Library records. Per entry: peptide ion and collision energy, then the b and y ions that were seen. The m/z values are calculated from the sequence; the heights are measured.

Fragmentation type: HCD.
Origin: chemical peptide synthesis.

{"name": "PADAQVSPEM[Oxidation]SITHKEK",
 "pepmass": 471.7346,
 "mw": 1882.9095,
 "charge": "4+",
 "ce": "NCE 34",
 "peak_mz": [147.113,169.097,276.155,284.124,321.682,355.161,404.250,405.873,421.740,434.883,483.220,495.258,541.309,559.779,582.288,608.306,642.357,651.822,701.356,755.441,842.473,989.508,1118.551],
 "y": [11.0,12.0,15.0,59.0,3.0,43.0,17.0,18.0,1.0,2.0,100.0,9.0,15.0,10.0,29.0,86.0,22.0,19.0,2.0,7.0,16.0,11.0,6.0],
 "ann": ["y1","b2","y2","b3","y5++","b4","y3","y10+++","y7++","y11+++","b5","y8++","y4","y9++","b6","y10++","y5","y11++","y12++","y6","y7","y8","y9"]}

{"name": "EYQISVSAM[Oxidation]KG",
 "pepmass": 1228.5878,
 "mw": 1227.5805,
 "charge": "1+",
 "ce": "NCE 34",
 "peak_mz": [204.134,293.113,351.170,421.172,422.207,509.239,534.256,621.288,695.339],
 "y": [24.0,22.0,13.0,100.0,14.0,54.0,18.0,16.0,19.0],
 "ann": ["y2","b2","y3","b3","y4","y5","b4","b5","y7"]}

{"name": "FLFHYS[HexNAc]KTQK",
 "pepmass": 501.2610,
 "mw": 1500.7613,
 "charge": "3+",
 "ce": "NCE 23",
 "peak_mz": [147.113,261.160,275.171,376.219,408.228,545.287,547.777,621.312,677.854,708.350],
 "y": [17.0,50.0,13.0,15.0,5.0,21.0,5.0,100.0,24.0,13.0],
 "ann": ["y1","b2","y2","y3","b3","b4","y7++","y8++","y9++","b5"]}

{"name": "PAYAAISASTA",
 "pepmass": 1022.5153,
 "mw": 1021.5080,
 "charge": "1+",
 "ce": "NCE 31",
 "peak_mz": [169.097,332.160,403.198,474.235,587.319,674.351,745.388],
 "y": [16.0,30.0,35.0,100.0,30.0,10.0,5.0],
 "ann": ["b2","b3","b4","b5","b6","b7","b8"]}

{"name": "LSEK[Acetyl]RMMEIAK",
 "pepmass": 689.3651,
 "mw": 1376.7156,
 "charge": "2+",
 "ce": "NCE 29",
 "peak_mz": [147.113,201.123,218.150,331.234,460.277,500.271,524.252,524.786,580.794,589.307,616.312,632.823,656.373,787.413,918.454,1047.496,1160.580,1231.617],
 "y": [52.0,4.0,66.0,21.0,4.0,3.0,44.0,33.0,15.0,5.0,5.0,23.0,3.0,4.0,11.0,100.0,64.0,57.0],
 "ann": ["y1","b2","y2","y3","y4","b4","b8++","y8++","b9++","y9++","b10++","y10++","b5","b6","b7","b8","b9","b10"]}

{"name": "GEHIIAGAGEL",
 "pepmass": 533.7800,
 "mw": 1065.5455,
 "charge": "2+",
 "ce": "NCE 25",
 "peak_mz": [132.102,187.071,261.145,318.166,324.130,375.201,403.711,437.214,446.225,468.233,517.262,550.298,621.336,678.357,749.394,806.416,935.458],
 "y": [71.8,49.3,7.0,11.3,8.5,7.0,12.7,23.9,5.6,43.7,9.9,29.6,32.4,22.5,74.7,78.9,100.0],
 "ann": ["y1","b2","y2","y3","b3","b8++","b9++","b4","y5","b10++","y6","b5","b6","b7","b8","b9","b10"]}

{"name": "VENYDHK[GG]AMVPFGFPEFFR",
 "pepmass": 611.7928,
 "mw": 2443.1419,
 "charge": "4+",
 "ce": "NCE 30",
 "peak_mz": [175.119,229.118,322.187,343.161,348.179,421.713,469.256,536.246,572.285,598.298,601.767,651.301,695.351,699.827,739.351,758.310,773.361,801.872,842.420,875.406,899.441,1046.509,1071.485,1143.562,1202.526,1301.594],
 "y": [4.0,10.0,2.0,3.0,73.0,5.0,19.0,1.0,3.0,21.0,3.0,8.0,100.0,2.0,2.0,2.0,3.0,17.0,3.0,5.0,11.0,2.0,2.0,3.0,2.0,6.0],
 "ann": ["y1","b2","y2","b3","y5++","y6++","y3","b8++","y9++","y4","b9++","b10++","y5","b11++","y17+++","b6","b12++","b13++","y6","b14++","y7","y8","b8","y9","b9","b10"]}

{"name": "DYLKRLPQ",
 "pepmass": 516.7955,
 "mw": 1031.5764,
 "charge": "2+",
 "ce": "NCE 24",
 "peak_mz": [147.076,244.129,279.098,321.208,357.213,377.750,392.182,443.761,459.282,513.314,641.409,676.378,754.493,789.462],
 "y": [6.0,50.0,42.0,6.0,9.0,61.0,12.0,16.0,100.0,36.0,60.0,8.0,32.0,32.0],
 "ann": ["y1","y2","b2","y5++","y3","y6++","b3","b7++","y7++","y4","y5","b5","y6","b6"]}

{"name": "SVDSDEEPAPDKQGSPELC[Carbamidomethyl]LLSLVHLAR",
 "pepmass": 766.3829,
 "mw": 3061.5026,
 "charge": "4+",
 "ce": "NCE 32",
 "peak_mz": [175.119,187.108,246.156,248.653,298.187,302.135,359.240,389.167,398.245,454.787,496.299,504.194,507.625,511.329,591.345,595.367,633.236,641.028,647.887,708.452,711.721,735.400,760.935,762.279,767.751,795.484,804.451,832.961,853.779,892.122,896.991,908.568,921.132,959.475,961.038,1021.652,1067.078,1102.596,1151.123,1181.682,1294.766,1520.862],
 "y": [11.1,80.6,11.1,5.6,2.8,25.0,13.9,2.8,11.1,11.1,44.4,2.8,8.3,5.6,11.1,44.4,2.8,2.8,11.1,27.8,22.2,5.6,36.1,5.6,38.9,100.0,2.8,8.3,5.6,5.6,5.6,61.1,8.3,27.8,8.3,30.6,27.8,5.6,41.7,30.6,8.3,5.6],
 "ann": ["y1","b2","y2","y4++","y5++","b3","y3","b4","y7++","y8++","y4","b5","y13+++","y9++","y10++","y5","b6","y17+++","y11++","y6","y19+++","y20+++","y13++","b7","y21+++","y7","y14++","y15++","y23+++","y24+++","y16++","y8","y25+++","y26+++","y17++","y9","y19++","y20++","y21++","y10","y11","y13"]}

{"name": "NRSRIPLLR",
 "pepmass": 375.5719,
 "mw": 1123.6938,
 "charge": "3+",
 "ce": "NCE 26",
 "peak_mz": [175.119,249.674,257.646,271.151,288.203,314.188,362.714,384.266,401.287,419.256,427.782,475.798,498.340,514.284,611.424],
 "y": [36.0,30.0,64.0,4.0,14.0,13.0,2.0,3.0,21.0,34.0,30.0,46.0,100.0,2.0,18.0],
 "ann": ["y1","y4++","b4++","b2","y2","b5++","b6++","y6++","y3","b7++","y7++","b8++","y4","b4","y5"]}